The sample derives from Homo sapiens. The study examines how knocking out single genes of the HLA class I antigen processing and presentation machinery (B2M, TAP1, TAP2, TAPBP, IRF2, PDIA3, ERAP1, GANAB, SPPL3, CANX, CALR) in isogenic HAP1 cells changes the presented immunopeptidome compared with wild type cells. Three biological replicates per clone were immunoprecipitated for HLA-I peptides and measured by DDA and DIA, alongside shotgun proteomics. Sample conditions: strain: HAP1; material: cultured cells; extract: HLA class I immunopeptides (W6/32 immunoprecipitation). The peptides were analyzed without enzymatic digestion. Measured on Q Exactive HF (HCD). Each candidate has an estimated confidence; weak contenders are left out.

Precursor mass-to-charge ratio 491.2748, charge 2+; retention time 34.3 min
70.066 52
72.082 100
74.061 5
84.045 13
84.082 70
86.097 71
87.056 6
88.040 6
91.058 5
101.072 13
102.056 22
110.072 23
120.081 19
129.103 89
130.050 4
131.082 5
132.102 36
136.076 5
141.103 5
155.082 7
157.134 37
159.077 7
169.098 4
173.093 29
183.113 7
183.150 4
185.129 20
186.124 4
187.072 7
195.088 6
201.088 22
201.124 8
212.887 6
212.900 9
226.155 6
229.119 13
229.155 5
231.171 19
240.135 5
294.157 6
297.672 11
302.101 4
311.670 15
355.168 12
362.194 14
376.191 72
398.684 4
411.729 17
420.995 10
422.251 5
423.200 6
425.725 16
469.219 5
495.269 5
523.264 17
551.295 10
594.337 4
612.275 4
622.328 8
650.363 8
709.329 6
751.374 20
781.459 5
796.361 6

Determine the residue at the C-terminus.
Leucine or isoleucine [L/I].

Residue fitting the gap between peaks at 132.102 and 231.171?
The gap equals 99.069 and corresponds to valine (V), which has a residue mass of 99.068.

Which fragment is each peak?
* 72.082 = imm(V)
* 84.045 = imm(E-H2O)
* 84.082 = imm(K-NH3)
* 86.097 = imm(L/I)
* 102.056 = imm(E)
* 110.072 = imm(H)
* 132.102 = y1
* 173.093 = a2
* 186.124 = int. KG
* 195.088 = int. GH
* 201.088 = b2
* 201.124 = int. VE-CO
* 229.119 = int. VE
* 231.171 = y2
* 294.157 = int. GHV
* 311.670 = b6++
* 376.191 = b7++
* 422.251 = int. KGHV
* 423.200 = int. GHVE
* 425.725 = b8++
* 495.269 = a5
* 523.264 = b5
* 594.337 = a6
* 622.328 = b6
* 751.374 = b7
* 781.459 = y7

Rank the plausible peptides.
AEKGHVEVL (highly likely)

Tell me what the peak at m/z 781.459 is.
m/z 781.459 is y7: the last 7 residues (KGHVEVL), charge 1+.

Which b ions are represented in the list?
b2, b5, b6, b7 and b8.